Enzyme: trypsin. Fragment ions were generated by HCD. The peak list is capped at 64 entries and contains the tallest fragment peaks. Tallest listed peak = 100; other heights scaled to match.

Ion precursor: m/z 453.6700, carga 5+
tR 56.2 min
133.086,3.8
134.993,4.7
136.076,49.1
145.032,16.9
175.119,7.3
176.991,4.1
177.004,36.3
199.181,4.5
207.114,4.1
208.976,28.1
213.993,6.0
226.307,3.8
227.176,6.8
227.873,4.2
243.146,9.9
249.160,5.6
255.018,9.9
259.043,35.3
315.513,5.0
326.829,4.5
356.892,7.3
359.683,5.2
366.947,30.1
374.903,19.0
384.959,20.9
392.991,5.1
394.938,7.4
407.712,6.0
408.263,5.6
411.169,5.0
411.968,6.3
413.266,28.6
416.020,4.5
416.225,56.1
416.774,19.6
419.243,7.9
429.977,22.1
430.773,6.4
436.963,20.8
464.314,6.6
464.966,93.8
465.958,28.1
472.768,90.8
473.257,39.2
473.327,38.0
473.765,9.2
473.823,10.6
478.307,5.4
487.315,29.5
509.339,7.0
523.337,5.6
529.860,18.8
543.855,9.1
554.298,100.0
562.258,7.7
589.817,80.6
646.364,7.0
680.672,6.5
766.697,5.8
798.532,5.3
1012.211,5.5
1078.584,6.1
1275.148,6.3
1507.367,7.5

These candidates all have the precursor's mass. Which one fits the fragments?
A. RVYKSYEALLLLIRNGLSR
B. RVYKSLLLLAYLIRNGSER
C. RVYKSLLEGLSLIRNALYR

(B)

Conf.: 0.99
Explained peaks: 175.12 y1 +R, 562.26 y5, 359.68 y6 2+ +R, 416.23 y7 2+ +I, 472.77 y8 2+ +L, 315.51 y8 3+, 554.30 y9 2+ +Y, 589.82 y10 2+ +A, 646.36 y11 2+ +L, 419.24 b3 +RVY, 430.77 b7 2+, 487.32 b8 2+ +L, 543.86 b9 2+ +L, 407.71 y7-NH3 2+, 478.31 b8-H2O 2+, 199.18 internal LL-CO, 227.18 internal LL, 136.08 imm(Y)